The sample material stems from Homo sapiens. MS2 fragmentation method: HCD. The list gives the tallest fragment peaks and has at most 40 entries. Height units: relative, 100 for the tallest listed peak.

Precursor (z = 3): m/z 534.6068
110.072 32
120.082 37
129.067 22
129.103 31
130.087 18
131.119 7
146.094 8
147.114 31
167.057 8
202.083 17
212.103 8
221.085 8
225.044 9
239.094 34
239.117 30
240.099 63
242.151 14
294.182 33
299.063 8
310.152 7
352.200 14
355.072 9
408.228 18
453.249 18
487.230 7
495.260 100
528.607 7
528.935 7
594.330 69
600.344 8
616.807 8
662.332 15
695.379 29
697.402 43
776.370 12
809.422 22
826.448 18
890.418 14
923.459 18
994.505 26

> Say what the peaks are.
147.114 is y1 +K; 294.182 is y2 +F; 408.228 is y3 +N; 495.260 is y4 +S; 594.330 is y5 +V; 695.379 is y6 +T; 809.422 is y7 +N; 923.459 is y8 +N; 994.505 is y9 +A; 616.807 is y11^2 +TH; 129.103 is y1-18; 130.087 is y1-17; 239.117 is b2-18; 240.099 is b2-17; 352.200 is b3-18; 453.249 is b4-18; 662.332 is b6-17; 776.370 is b7-17; 890.418 is b8-17; 528.607 is p-18^3; 528.935 is p-17^3; 202.083 is internal SN; 242.151 is internal QI; 310.152 is internal THA; 110.072 is immonium H; 120.082 is immonium F

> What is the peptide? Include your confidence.
QQITHANNTVSNFK [99%]